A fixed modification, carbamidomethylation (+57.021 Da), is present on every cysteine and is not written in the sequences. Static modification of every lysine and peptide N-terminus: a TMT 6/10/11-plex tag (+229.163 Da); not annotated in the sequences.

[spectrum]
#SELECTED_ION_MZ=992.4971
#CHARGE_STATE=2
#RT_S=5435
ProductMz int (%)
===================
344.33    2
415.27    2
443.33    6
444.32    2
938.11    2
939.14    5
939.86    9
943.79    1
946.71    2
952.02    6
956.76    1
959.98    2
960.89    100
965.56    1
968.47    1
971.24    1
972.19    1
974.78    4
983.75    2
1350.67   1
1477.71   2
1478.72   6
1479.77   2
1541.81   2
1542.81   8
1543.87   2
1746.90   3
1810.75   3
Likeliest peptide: NVPCGTSGGVM(ox)IYIDR, probability 60%
Measured neutral mass: 1982.980 Da
Identified fragments:
1541.81 → y14
344.33 → b1
443.33 → b2
965.56 → y8-NH3
415.27 → a2
983.75 → prec-H2O++
444.32 → b2 13C

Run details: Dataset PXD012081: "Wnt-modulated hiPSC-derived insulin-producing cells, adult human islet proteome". The biological source of the sample is Homo sapiens. Sample details: run type: fraction series; material: hiPSC-derived pancreatic endocrine cells and adult pancreatic islets (mixed in TMT pool); extract: basic pH reversed-phase peptide fraction. The enzyme used for digestion was trypsin. MS/MS on Orbitrap Fusion, fragmentation by CID. Fragments were measured at unit resolution, so match them within 0.5 m/z.